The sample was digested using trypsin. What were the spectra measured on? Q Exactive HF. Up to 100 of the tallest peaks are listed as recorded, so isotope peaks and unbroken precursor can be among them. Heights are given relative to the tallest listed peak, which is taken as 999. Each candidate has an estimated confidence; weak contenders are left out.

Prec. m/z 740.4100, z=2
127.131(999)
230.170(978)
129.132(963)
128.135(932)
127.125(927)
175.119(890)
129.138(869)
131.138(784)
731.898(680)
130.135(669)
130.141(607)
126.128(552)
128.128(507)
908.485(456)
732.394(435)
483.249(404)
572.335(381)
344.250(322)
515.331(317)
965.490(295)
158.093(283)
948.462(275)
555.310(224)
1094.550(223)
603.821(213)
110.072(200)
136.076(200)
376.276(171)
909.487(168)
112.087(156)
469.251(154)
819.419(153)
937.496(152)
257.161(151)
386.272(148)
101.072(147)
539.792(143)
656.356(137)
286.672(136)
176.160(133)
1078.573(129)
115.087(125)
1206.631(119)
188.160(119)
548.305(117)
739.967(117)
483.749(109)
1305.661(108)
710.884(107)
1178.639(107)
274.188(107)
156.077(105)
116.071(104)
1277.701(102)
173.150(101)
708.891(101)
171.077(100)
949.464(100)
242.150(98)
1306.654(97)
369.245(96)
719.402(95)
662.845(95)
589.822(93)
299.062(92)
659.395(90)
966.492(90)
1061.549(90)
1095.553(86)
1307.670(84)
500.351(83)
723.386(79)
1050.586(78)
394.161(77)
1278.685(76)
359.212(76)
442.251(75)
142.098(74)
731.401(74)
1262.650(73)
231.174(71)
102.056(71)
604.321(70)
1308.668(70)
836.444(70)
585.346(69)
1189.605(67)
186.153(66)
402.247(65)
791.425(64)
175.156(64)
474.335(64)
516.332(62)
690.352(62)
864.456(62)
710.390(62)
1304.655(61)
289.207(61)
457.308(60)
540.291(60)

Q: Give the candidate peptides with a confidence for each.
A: (tmt)-RADTYELQVR, probability 0.99

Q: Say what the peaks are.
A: y1 175.12 | y2 274.19 | y3 402.25 | y4 515.33 | y7 908.49 | y9 1094.55 | b1 386.27 | b2 457.31 | b3 572.34 | b5 836.44 | b6 965.49 | b6 2+ 483.25 | b7 1078.57 | b7 2+ 539.79 | b8 1206.63 | b8 2+ 603.82 | y1-NH3 158.09 | y2-NH3 257.16 | b3-NH3 555.31 | b4-NH3 656.36 | b5-NH3 819.42 | b6-NH3 948.46 | b7-NH3 1061.55 | b8-NH3 1189.61 | a6 937.50 | a7 1050.59 | a8 1178.64 | precursor-H2O 2+ 731.40 | precursor-NH3 2+ 731.90 | internal LQ 242.15 | internal TYE 394.16 | immonium Q 101.07 | immonium E 102.06 | immonium R-NH3 112.09 | immonium Y 136.08 | whole tag 230.17 | reporter ion 126.13 | reporter ion 127.13 | reporter ion 127.13 | reporter ion 128.13 | reporter ion 128.14 | reporter ion 129.13 | reporter ion 129.14 | reporter ion 130.14 | reporter ion 130.14 | reporter ion 131.14 | whole tag isotope 231.17 | b6 2+ isotope 483.75 | y4 isotope 516.33 | b7 2+ isotope 540.29 | b8 2+ isotope 604.32 | precursor-NH3 2+ isotope 732.39 | y7 isotope 909.49 | b6-NH3 isotope 949.46 | b6 isotope 966.49 | y9 isotope 1095.55

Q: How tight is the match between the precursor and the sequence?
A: The theoretical m/z is 740.4095, which gives an error of +0.7 ppm.

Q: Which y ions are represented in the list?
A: y1, y2, y3, y4, y7 and y9.

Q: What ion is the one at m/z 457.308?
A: The m/z 457.308 peak is b2, meaning the first 2 residues (RA), charge 1+.

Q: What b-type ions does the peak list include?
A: b1, b2, b3, b5, b6, b7 and b8.